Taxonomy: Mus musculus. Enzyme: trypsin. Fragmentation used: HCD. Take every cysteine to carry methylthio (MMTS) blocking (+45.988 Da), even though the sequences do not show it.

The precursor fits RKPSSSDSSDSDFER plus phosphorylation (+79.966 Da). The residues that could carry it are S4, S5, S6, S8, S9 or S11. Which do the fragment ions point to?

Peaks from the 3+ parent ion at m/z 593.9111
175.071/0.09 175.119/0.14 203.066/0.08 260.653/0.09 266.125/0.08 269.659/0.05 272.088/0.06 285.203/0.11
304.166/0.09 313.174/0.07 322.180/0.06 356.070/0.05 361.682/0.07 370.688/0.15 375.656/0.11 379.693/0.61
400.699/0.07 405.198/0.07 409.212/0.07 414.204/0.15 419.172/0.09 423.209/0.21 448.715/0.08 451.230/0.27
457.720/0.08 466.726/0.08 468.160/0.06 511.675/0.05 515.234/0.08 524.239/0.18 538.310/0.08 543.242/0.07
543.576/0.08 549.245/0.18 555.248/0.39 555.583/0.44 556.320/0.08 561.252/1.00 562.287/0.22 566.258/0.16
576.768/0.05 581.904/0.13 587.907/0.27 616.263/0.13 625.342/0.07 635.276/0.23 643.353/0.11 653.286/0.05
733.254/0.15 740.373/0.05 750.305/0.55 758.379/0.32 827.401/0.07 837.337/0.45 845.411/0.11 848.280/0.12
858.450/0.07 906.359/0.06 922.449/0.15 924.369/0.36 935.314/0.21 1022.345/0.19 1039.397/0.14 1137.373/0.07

The ion evidence from b_10^2 at 524.239, y_5 at 733.254 and y_6 at 848.280 matches a modified S11 and not a modification on S9. b_8^2 at 423.209, b_10^2 at 524.239 and y_7 at 935.314 can be matched with the modification on S11, but not with it on S8. S11 accounts for b_7^2 at 379.693, b_8^2 at 423.209 and b_7 at 758.379, which S6 cannot do. The modification is on S11: RKPSSSDSSDS[+79.9663]DFER.

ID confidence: 0.99
Explained peaks:
561.252 parent-H3PO4^3
379.693 b_7^2
750.305 y_6-H3PO4
837.337 y_7-H3PO4
924.369 y_8-H3PO4
758.379 b_7
451.230 y_3
587.907 parent-H2O^3
635.276 y_5-H3PO4
423.209 b_8^2
935.314 y_7
1022.345 y_8
524.239 b_10^2
566.258 y_4
414.204 b_8-H2O^2
370.688 b_7-H2O^2
733.254 y_5
175.119 y_1
1039.397 y_9-H3PO4
616.263 b_12-H3PO4^2
848.280 y_6
375.656 y_6-H3PO4^2
845.411 b_8
643.353 b_6
285.203 b_2
419.172 y_7-H3PO4^2
175.071 internal SS
556.320 b_5
457.720 b_9-H2O^2
538.310 b_5-H2O
515.234 b_10-H2O^2
203.066 internal SD
466.726 b_9^2
1137.373 y_9
625.342 b_6-H2O
827.401 b_8-H2O
313.174 b_6-H2O^2
468.160 y_7^2
322.180 b_6^2
511.675 y_8^2
740.373 b_7-H2O
269.659 b_5-H2O^2